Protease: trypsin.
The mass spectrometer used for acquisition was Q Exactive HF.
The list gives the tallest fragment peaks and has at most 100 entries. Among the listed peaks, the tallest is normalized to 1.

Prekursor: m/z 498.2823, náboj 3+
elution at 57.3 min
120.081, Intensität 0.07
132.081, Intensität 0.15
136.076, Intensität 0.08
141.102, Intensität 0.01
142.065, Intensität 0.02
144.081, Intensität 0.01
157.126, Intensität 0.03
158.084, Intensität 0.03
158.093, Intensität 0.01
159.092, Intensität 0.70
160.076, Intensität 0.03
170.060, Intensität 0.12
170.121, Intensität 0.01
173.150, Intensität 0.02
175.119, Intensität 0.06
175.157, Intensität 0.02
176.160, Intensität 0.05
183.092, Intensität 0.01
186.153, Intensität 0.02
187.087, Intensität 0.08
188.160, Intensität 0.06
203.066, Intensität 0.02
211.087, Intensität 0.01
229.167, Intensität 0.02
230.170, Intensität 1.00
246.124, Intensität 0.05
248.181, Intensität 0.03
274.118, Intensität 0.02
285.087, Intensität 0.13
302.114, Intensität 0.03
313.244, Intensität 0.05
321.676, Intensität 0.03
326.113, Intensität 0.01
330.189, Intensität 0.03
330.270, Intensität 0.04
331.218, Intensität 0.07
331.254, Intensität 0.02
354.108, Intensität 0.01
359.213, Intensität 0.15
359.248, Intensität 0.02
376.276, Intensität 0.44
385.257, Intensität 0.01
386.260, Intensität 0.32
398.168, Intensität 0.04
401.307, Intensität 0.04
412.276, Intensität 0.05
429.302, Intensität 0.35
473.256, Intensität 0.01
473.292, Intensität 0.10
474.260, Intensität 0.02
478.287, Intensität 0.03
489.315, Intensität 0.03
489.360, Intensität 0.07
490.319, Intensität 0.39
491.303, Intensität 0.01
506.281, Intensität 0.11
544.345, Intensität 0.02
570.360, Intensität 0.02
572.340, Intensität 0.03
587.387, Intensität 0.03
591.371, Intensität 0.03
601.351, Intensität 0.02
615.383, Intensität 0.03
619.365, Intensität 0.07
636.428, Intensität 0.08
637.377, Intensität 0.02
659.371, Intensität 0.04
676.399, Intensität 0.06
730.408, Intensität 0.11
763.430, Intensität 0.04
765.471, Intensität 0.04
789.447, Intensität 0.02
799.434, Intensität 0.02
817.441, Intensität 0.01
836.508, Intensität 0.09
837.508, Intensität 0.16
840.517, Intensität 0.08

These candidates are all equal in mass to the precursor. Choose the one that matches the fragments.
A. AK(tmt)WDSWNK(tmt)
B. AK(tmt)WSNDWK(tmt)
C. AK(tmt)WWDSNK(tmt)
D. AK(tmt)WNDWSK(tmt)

A: AK(tmt)WDSWNK(tmt). b and y ion matches: 8 for A, 3 for B, 4 for C and 3 for D.

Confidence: high, 99%
Peak assignments:
intact tag	230.17
imm(W)	159.09
y1	376.28
y2	490.32
b2	429.30
b4	730.41
y2-NH3	473.29
y3	676.40
b2-NH3	412.28
y3-NH3	659.37
y4	763.43
a2	401.31
b3	615.38
y3-NH3²⁺	330.19
a3	587.39
a5	789.45
y1-NH3	359.25
b5-H2O	799.43
b5	817.44